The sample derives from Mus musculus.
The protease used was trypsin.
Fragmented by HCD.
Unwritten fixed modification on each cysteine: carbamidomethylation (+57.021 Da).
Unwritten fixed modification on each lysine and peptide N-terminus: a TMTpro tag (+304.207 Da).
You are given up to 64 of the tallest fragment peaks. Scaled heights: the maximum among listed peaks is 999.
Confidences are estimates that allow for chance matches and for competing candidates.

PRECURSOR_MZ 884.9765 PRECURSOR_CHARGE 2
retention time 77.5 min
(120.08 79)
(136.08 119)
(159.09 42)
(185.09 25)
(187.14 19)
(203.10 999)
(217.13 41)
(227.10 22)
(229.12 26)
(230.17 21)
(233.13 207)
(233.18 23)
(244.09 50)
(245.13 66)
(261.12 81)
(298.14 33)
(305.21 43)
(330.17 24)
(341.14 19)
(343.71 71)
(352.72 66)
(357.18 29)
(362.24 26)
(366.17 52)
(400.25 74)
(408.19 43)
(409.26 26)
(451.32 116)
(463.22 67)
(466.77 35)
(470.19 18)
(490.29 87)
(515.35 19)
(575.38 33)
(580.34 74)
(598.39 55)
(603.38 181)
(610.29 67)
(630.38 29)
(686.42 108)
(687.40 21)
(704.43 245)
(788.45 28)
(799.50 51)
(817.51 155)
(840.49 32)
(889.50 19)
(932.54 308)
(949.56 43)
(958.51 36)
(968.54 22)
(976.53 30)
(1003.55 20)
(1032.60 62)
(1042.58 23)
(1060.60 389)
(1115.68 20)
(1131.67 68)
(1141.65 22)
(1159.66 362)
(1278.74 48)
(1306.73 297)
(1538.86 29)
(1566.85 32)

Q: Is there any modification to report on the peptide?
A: Negative.

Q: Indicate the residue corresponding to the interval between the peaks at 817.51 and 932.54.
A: Subtraction gives 115.03, which matches the residue mass of aspartate (D) (115.03).

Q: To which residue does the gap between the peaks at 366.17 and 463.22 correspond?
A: Peak-to-peak difference 97.05; matches proline (P), residue mass 97.05.

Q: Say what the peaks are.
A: 203.10 is y2, 366.17 is y3, 463.22 is y4, 610.29 is y5, 362.24 is b1, 490.29 is b2, 603.38 is b3, 704.43 is b4, 817.51 is b5, 932.54 is b6, 1060.60 is b7, 1159.66 is b8, 1306.73 is b9, 1566.85 is b11, 185.09 is y2-H2O, 686.42 is b4-H2O, 687.40 is b4-NH3, 799.50 is b5-H2O, 1042.58 is b7-H2O, 1141.65 is b8-H2O, 575.38 is a3, 1032.60 is a7, 1131.67 is a8, 1278.74 is a9, 1538.86 is a11, 217.13 is int(FP-CO), 229.12 is int(ID), 233.13 is int(PY-CO), 244.09 is int(DQ), 245.13 is int(FP), 261.12 is int(PY), 330.17 is int(TID), 357.18 is int(IDQ), 408.19 is int(FPY), 120.08 is imm(F), 136.08 is imm(Y), 305.21 is cleaved tag

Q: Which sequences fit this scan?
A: GQLTIDQVFPYPS (0.99)

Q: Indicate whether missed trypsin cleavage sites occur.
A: There are none.

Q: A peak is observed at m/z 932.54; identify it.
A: m/z 932.54 is labelled b6, which refers to the first 6 residues (GQLTID), charge 1+.

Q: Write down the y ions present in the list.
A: y2, y3, y4 and y5.

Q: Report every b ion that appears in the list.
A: b1, b2, b3, b4, b5, b6, b7, b8, b9 and b11.